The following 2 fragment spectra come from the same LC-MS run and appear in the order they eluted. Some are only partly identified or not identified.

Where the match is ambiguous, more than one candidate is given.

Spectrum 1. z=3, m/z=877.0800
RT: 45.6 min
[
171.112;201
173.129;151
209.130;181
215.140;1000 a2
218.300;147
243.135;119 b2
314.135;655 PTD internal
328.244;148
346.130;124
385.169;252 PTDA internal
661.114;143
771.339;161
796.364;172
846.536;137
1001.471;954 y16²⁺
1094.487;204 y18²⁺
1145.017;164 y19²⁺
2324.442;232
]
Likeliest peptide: EIPTDAPWEAQHADKWDKMTMK with an M+1 precursor (prob. 0.60)

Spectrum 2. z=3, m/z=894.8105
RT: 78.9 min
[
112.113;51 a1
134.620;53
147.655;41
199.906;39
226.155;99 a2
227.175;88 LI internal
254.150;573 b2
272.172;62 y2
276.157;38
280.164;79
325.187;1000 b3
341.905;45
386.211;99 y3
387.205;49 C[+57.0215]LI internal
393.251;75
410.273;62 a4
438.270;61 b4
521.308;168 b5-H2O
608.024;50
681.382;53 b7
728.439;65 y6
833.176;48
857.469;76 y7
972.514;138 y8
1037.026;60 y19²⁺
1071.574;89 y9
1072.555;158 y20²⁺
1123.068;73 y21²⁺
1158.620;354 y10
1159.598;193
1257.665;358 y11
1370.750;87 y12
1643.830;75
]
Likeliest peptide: [+26.0157]-INALTAASEAAC[+57.0215]LIVSVDETIKNPR (prob. 0.90)
Residues the ladder does not order: I1-N2, S8-L13, T20-K22, P24-R25

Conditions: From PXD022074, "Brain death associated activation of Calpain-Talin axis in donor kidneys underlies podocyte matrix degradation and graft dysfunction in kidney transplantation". Species of origin: Homo sapiens. Sample conditions: run type: fraction series; material: kidney cortex biopsy, pooled; fraction: gel slice 12. Peptides were produced with trypsin as the protease. Measured on Q Exactive HF.